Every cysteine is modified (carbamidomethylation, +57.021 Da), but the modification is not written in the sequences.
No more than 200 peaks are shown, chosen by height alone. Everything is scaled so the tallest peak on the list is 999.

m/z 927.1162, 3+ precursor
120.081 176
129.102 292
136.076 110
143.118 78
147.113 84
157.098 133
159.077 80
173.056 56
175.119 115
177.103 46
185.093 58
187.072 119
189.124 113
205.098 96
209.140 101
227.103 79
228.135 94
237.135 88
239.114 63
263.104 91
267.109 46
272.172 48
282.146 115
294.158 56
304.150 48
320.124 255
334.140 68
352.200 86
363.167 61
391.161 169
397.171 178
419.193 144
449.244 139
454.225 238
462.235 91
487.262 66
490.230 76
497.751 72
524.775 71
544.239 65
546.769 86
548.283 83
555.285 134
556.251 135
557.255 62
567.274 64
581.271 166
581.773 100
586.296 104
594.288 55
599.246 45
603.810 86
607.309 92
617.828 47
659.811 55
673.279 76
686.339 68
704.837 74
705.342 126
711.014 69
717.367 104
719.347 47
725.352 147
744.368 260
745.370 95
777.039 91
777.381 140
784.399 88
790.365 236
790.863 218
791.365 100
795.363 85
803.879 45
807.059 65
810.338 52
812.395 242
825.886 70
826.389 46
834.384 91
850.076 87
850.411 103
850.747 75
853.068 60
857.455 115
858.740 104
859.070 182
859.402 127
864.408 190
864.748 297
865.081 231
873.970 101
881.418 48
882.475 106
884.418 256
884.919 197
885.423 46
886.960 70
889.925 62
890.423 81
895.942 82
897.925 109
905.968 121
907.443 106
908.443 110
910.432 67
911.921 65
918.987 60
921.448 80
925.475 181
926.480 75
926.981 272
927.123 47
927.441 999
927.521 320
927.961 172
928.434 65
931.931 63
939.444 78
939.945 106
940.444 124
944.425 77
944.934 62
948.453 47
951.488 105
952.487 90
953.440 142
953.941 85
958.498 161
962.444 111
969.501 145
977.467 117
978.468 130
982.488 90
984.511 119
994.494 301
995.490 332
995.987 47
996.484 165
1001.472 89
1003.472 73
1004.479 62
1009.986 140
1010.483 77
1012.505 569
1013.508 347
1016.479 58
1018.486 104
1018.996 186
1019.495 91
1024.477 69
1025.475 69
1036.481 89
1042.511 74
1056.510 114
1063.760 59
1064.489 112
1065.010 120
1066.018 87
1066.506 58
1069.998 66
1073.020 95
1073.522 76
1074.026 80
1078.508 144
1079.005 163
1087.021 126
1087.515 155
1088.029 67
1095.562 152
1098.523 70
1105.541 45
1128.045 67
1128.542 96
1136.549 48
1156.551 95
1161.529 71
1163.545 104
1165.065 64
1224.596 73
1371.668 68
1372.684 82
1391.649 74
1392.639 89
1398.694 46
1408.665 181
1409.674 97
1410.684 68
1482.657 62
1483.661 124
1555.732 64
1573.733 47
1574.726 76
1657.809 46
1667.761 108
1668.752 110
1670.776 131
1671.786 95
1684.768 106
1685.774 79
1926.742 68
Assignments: 120.081 [imm(F)], 129.102 [internal VG-CO], 157.098 [internal VG], 159.077 [internal DA-CO], 173.056 [b1], 177.103 [internal GF-CO], 185.093 [internal SP], 187.072 [internal DA], 189.124 [y2], 205.098 [internal GF], 209.140 [internal HV-CO], 227.103 [internal PE], 237.135 [internal HV], 239.114 [internal HT], 263.104 [internal DF], 267.109 [internal EH], 282.146 [internal SPP], 294.158 [internal HVG], 304.150 [y3], 320.124 [internal GFD], 334.140 [internal FDA], 352.200 [internal HTI], 391.161 [internal GFDA], 397.171 [internal PPSD], 419.193 [internal VGFD], 490.230 [y5-H2O], 497.751 [b8-H2O²⁺], 544.239 [internal PPSDF], 546.769 [b9-NH3²⁺], 548.283 [y10²⁺], 555.285 [b9²⁺], 586.296 [b4], 603.810 [b10²⁺], 607.309 [y6], 673.279 [internal PPSDFE], 686.339 [y12²⁺], 704.837 [b12²⁺], 705.342 [b12²⁺ isotope], 744.368 [y7], 745.370 [y7 isotope], 784.399 [a6], 795.363 [b6-NH3], 812.395 [b6], 834.384 [b14-NH3²⁺], 857.455 [y8], 884.418 [y16²⁺], 884.919 [y16²⁺ isotope], 885.423 [y16²⁺ 2nd isotope], 908.443 [b7-NH3], 921.448 [parent-NH3³⁺], 925.475 [b7], 926.480 [b7 isotope], 927.123 [parent³⁺], 953.440 [b16-NH3²⁺], 953.941 [b16-NH3²⁺ isotope], 958.498 [y9], 984.511 [a8], 994.494 [b8-H2O], 995.490 [b8-NH3], 1009.986 [b17-NH3²⁺], 1010.483 [b17-NH3²⁺ isotope], 1012.505 [b8], 1013.508 [b8 isotope], 1018.486 [b17²⁺], 1018.996 [b17²⁺ isotope], 1019.495 [b17²⁺ 2nd isotope], 1078.508 [b18-NH3²⁺], 1079.005 [b18-NH3²⁺ isotope], 1087.021 [b18²⁺], 1087.515 [b18²⁺ isotope], 1095.562 [y10], 1128.045 [b19-NH3²⁺], 1128.542 [b19-NH3²⁺ isotope], 1136.549 [b19²⁺], 1156.551 [b20-NH3²⁺], 1165.065 [b20²⁺], 1224.596 [y11], 1371.668 [y12], 1391.649 [b12-NH3], 1408.665 [b12], 1409.674 [b12 isotope], 1410.684 [b12 2nd isotope], 1555.732 [b13], 1573.733 [y14], 1574.726 [y14 isotope], 1667.761 [b14-NH3], 1668.752 [b14-NH3 isotope], 1670.776 [y15], 1671.786 [y15 isotope], 1684.768 [b14], 1685.774 [b14 isotope]
Ranked matches:
* (carb)-EKERPEISPPSDFEHTIHVGFDAV (prob. 0.99)
PTMs: carbamylation on the N-terminus | Formula: C123H183N33O41 | Calculated monoisotopic mass: 2778.3249 Da | Precursor error: +0.7 ppm | Intensity explained: 49% | Bonds covered: 18 of 23 | Species: Homo sapiens

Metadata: Sample species: Homo sapiens. Sample details: clinical group: histologically normal; time: adult; material: natural killer cells; extract: basic reversed-phase peptide fractionation; method: basic reversed-phase fractionation, LTQ Orbitrap Elite; fraction: 13. The fragments were produced by HCD.